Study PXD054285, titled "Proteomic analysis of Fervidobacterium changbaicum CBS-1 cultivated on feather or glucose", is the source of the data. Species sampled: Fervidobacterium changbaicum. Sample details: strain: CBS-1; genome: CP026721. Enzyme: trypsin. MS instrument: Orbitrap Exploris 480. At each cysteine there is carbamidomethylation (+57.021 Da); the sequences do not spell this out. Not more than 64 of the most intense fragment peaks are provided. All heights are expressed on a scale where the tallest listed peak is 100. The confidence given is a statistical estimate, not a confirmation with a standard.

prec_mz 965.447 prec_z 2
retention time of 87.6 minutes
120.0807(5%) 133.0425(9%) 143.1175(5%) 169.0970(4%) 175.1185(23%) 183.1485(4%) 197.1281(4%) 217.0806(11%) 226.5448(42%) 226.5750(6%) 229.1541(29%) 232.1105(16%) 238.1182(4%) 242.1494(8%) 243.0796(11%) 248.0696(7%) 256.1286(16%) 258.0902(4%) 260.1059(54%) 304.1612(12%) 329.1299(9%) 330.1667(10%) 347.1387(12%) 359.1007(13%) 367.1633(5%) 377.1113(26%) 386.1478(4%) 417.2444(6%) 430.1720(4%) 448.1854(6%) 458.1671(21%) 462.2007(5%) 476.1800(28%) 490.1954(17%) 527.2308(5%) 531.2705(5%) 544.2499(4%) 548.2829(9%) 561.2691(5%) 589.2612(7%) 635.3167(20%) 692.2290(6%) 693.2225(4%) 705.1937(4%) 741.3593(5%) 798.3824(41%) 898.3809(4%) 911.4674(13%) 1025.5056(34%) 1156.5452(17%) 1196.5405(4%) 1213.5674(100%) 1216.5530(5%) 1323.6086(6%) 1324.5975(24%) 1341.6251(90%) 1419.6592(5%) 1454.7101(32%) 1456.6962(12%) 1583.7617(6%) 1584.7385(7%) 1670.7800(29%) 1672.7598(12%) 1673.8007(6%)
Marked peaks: y1 = 175.12 | y2 = 304.16 | y3 = 417.24 | y4 = 548.28 | y5 = 635.32 | y6 = 798.38 | y7 = 911.47 | y8 = 1025.51 | y9 = 1156.55 | y10 = 1213.57 | y11 = 1341.63 | y12 = 1454.71 | y13 = 1583.76 | y14 = 1670.78 | b2 = 260.11 | b3 = 347.14 | b4 = 476.18 | b5 = 589.26 | y10-NH3 = 1196.54 | y11-H2O = 1323.61 | y11-NH3 = 1324.60 | b3-H2O = 329.13 | b4-H2O = 458.17 | a2 = 232.11 | a4 = 448.19 | a5 = 561.27 | int SE = 217.08 | int IQ = 242.15 | int CS = 248.07 | int SEI = 330.17 | int CSE-H2O = 359.10 | int CSE = 377.11 | int CSEI = 490.20 | immonium C(cam) = 133.04
Best hit: VCSEIQGMNIYSMIER (almost certain)
Mods: only the fixed ones
Chemical formula: C80H132N22O27S3
Calculated monoisotopic mass: 1928.8794 Da
Intensity explained: 75%
Bonds covered: 14 of 15
Source protein: 4Fe-4S dicluster domain-containing protein (CBS1_09600, A0ABX5QU33)
Residues: 155-170
Precursor neutral mass: 1928.879 Da